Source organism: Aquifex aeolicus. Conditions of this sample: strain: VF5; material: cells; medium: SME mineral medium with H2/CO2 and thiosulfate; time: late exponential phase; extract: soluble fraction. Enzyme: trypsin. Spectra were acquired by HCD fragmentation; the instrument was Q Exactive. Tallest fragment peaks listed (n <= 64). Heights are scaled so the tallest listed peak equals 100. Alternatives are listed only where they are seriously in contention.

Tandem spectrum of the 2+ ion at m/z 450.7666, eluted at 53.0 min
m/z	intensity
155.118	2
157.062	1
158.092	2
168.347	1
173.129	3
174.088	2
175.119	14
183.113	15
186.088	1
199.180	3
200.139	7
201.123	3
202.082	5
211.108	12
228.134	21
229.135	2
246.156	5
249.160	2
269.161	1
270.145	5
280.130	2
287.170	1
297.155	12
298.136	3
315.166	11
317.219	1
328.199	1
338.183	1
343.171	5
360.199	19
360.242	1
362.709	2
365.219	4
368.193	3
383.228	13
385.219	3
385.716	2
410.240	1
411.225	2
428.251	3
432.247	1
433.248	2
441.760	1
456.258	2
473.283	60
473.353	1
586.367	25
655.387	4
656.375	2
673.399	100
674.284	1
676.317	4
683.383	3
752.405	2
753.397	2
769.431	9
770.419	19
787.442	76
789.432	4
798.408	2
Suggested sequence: INSLLNAR - 0.99
Mods: none; Monoisotopic mass: 899.5189 Da; Matched intensity: 86%; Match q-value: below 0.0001; Protein match: Glycine--tRNA ligase beta subunit (glyS, O67898); Species: Aquifex aeolicus; Precursor neutral mass: 899.519 Da
Interpreted peaks: [(175.119, "y(1)"), (246.156, "y(2)"), (360.199, "y(3)"), (473.283, "y(4)"), (586.367, "y(5)"), (673.399, "y(6)"), (787.442, "y(7)"), (228.134, "b(2)"), (315.166, "b(3)"), (428.251, "b(4)"), (158.092, "y(1)-NH3"), (343.171, "y(3)-NH3"), (456.258, "y(4)-NH3"), (656.375, "y(6)-NH3"), (328.199, "y(6)-H2O(2+)"), (769.431, "y(7)-H2O"), (770.419, "y(7)-NH3"), (385.219, "y(7)-H2O(2+)"), (385.716, "y(7)-NH3(2+)"), (211.108, "b(2)-NH3"), (297.155, "b(3)-H2O"), (298.136, "b(3)-NH3"), (410.240, "b(4)-H2O"), (411.225, "b(4)-NH3"), (200.139, "a(2)"), (287.170, "a(3)"), (441.760, "precursor-H2O(2+)"), (173.129, "internal-SL-CO"), (174.088, "internal-NS-CO"), (183.113, "internal-SL-H2O"), (186.088, "internal-NA"), (201.123, "internal-SL"), (202.082, "internal-NS")]